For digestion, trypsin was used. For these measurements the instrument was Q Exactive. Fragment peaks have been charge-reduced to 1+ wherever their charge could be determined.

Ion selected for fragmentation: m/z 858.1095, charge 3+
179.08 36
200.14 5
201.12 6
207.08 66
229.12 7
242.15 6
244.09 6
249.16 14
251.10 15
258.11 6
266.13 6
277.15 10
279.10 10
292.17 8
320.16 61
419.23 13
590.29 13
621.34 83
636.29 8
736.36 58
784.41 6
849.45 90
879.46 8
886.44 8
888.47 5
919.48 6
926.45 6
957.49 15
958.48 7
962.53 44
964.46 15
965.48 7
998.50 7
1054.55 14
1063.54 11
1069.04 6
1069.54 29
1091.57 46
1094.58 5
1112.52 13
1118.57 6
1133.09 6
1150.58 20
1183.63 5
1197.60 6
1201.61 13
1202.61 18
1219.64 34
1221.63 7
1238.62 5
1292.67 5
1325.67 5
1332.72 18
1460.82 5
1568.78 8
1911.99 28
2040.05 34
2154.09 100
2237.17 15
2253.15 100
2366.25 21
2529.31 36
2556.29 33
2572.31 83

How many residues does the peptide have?
22 amino acid residues.

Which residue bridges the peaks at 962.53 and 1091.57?
Gap of 129.04 observed, consistent with residue mass 129.04 for glutamate (E).

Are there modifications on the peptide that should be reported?
Reportable modification: yes; carbamylation on the N-terminus.

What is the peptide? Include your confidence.
(carb)-YIVNGAHQADKLQEILDGFIER - good

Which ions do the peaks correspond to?
- a1, 179.08
- internal-LD-28, 201.12
- b1, 207.08
- internal-LD, 229.12
- internal-LQ, 242.15
- internal-QE, 258.11
- internal-HQ, 266.13
- a2, 292.17
- b2, 320.16
- b3, 419.23
- b5, 590.29
- y5, 621.34
- y6, 736.36
- y7, 849.45
- y15-17(2+), 879.46
- b8, 926.45
- y8, 962.53
- y19-17(2+), 1069.04
- b19-18(2+), 1069.54
- y9, 1091.57
- b10, 1112.52
- y20-17(2+), 1118.57
- y21(2+), 1183.63
- y10-18, 1201.61
- y10-17, 1202.61
- y10, 1219.64
- y11, 1332.72
- y12, 1460.82
- y16, 1911.99
- y18, 2040.05
- y19, 2154.09
- y20, 2253.15
- y21, 2366.25
- prec, 2572.31